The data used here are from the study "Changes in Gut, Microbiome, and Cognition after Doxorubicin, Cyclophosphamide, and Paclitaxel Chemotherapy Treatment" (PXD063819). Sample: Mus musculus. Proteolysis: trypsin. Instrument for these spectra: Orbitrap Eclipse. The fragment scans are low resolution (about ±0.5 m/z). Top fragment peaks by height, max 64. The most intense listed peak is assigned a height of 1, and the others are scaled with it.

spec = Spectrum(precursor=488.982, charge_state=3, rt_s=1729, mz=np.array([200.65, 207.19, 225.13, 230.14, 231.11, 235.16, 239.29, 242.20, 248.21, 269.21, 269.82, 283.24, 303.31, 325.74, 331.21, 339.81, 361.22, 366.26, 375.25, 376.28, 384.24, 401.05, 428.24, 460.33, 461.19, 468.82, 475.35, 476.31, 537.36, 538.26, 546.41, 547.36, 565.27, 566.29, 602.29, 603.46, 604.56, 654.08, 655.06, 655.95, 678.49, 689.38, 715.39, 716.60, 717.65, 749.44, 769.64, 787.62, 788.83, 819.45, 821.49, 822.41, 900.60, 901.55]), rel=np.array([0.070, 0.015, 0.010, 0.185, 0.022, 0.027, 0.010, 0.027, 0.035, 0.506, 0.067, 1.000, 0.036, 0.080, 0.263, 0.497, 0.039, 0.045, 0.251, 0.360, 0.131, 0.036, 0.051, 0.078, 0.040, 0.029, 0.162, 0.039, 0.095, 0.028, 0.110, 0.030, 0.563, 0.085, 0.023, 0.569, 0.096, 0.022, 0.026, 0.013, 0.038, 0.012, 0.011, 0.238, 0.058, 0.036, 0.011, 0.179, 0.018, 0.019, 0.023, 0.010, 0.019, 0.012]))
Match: (tmt)-TPHLALGAVK(tmt) - 0.99
Mods: a TMT 6/10/11-plex tag on the N-terminus and a TMT 6/10/11-plex tag on K10; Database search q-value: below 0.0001; From protein: Integrin alpha-9 (Itga9, B8JK39); Residues: 645-654; Organism: Mus musculus; Measured neutral mass: 1463.924 Da
Marked peaks: {"y1": 376.28, "y2": 475.35, "y3": 546.41, "y4": 603.46, "y5": 716.60, "y6": 787.62, "y7": 900.60, "b1": 331.21, "b2": 428.24, "b3": 565.27, "b3(2+)": 283.24, "b4": 678.49, "b4(2+)": 339.81, "b5": 749.44, "b5(2+)": 375.25, "b7(2+)": 460.33, "b5-H2O(2+)": 366.26, "a1": 303.31, "a3": 537.36, "y2 iso1": 476.31, "b3 iso1": 566.29, "y4 iso1": 604.56, "y5 iso1": 717.65}